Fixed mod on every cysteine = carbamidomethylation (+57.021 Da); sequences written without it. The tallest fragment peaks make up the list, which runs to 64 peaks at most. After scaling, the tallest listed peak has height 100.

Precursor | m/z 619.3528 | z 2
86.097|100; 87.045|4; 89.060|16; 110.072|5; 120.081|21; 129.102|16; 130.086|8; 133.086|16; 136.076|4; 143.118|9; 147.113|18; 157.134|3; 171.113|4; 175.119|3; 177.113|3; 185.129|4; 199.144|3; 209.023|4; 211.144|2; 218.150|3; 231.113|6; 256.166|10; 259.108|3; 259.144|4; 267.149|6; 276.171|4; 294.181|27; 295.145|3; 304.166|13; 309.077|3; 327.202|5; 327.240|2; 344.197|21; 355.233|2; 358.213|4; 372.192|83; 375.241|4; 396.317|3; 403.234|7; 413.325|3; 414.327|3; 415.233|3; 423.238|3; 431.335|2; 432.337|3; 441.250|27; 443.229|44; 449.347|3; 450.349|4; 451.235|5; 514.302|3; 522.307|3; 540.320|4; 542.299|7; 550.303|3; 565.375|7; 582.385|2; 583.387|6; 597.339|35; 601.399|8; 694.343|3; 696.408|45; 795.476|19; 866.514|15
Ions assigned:
y1 147.113
y2 294.181
y3 441.250
y4 540.320
y5 597.339
y6 696.408
y7 795.476
y8 866.514
b2 259.108
b3 372.192
b4 443.229
b5 542.299
y1-18 129.102
y1-17 130.086
y2-18 276.171
y3-18 423.238
y4-18 522.307
a2 231.113
a3 344.197
a4 415.233
a5 514.302
AV-28 internal 143.118
IA-28 internal 157.134
AV internal 171.113
IA internal 185.129
VV internal 199.144
VVG internal 256.166
FF-28 internal 267.149
FF internal 295.145
GVF internal 304.166
AVVG internal 327.202
VVGV internal 355.233
VGVF internal 403.234
GVFF internal 451.235
imm L/I 86.097
imm F 120.081
Possible identities:
1. [Gln->pyro-Glu]-QFIAVVGVFFK, high
Formula: C64H92N12O13
Theoretical neutral mass: 1236.6907 Da
Precursor error: +0.3 ppm
Cleavages seen: 9 of 10
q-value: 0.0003
Precursor neutral mass: 1236.691 Da

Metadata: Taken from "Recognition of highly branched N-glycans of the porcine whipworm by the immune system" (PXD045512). The sample was taken from Trichuris suis. SDS-PAGE band excised, reduced, alkylated, in-gel trypsin digestion; nano-LC on Acclaim PepMap C18 (25 cm) with acetonitrile/formic acid gradient; Q Exactive HF Orbitrap, positive mode, top-10 HCD data-dependent acquisition. The peptides come from proteins digested with trypsin.